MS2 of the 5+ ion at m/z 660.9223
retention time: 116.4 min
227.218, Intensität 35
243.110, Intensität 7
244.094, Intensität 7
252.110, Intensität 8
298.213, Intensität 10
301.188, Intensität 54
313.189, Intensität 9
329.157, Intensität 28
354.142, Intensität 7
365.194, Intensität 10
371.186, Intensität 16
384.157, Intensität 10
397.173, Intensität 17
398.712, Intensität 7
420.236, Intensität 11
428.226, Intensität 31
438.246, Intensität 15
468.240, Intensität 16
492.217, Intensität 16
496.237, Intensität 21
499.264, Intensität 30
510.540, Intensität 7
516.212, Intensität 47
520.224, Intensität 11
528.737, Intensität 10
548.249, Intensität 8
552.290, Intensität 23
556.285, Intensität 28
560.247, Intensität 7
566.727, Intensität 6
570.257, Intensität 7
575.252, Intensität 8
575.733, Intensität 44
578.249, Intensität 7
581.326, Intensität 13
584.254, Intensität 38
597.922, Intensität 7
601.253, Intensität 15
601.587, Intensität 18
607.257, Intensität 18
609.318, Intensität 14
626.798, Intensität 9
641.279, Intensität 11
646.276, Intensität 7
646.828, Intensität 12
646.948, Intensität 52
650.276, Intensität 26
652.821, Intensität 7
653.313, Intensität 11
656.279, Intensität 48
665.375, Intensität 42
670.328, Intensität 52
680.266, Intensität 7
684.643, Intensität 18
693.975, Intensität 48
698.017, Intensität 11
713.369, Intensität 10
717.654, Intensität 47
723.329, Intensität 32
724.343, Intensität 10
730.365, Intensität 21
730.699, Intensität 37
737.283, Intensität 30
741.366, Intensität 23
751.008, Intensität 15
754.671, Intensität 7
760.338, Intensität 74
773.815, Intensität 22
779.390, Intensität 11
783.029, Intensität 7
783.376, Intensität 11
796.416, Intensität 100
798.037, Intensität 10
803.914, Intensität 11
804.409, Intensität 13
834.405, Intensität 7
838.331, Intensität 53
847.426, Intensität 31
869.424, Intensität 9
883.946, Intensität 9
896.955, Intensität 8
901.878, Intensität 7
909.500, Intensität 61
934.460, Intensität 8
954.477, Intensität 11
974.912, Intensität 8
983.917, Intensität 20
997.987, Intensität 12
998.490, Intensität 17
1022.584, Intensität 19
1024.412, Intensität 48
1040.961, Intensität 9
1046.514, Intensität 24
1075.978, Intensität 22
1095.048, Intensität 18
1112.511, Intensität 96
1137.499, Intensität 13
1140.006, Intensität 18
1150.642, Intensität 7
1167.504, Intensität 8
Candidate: unknown
Precursor neutral mass: 3299.575 Da

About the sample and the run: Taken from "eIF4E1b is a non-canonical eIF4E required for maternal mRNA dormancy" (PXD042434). Species of origin: Danio rerio. The enzyme used for digestion was trypsin. Precursors were fragmented using HCD.